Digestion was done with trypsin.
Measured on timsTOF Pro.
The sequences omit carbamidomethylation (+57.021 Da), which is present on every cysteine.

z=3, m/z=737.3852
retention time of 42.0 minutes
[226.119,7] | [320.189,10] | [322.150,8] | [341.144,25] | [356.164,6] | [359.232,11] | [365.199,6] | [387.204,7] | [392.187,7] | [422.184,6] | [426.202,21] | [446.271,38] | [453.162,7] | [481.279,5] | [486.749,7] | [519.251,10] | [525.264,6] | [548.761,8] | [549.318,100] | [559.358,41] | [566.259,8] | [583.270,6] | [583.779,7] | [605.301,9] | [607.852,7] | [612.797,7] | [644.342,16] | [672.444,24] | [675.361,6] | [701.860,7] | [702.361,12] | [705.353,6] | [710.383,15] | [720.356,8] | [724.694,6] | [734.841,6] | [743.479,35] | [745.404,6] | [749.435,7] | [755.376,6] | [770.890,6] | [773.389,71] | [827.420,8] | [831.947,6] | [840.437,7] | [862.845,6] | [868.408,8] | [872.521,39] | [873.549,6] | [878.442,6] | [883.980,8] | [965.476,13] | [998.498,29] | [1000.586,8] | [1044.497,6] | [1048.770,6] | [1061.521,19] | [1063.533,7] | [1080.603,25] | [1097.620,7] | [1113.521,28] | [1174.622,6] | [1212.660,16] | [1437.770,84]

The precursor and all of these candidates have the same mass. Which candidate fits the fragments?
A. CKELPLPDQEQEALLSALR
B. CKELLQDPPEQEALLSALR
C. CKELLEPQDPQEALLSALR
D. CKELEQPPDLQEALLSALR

CKELLEPQDPQEALLSALR, choice C. Matched b and y ions per candidate: 7 for A, 8 for B, 16 for C and 7 for D.

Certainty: 0.99
Fragment ions: 549.318 is y10²⁺ | 1437.770 is y13 | 773.389 is b6 | 559.358 is y5 | 872.521 is y8 | 446.271 is y4 | 743.479 is y7 | 998.498 is b8 | 1113.521 is b9 | 341.144 is internal-PQD | 1080.603 is y10-NH3 | 672.444 is y6 | 426.202 is internal-PQEA | 644.342 is b5 | 1212.660 is y11 | 710.383 is y13-H2O²⁺ | 548.761 is b9-NH3²⁺ | 1000.586 is y9 | 566.259 is internal-PQDPQ | 1097.620 is y10 | 840.437 is y15²⁺ | 387.204 is b6²⁺ | 226.119 is internal-PQ | 755.376 is b6-H2O | 831.947 is y15-NH3²⁺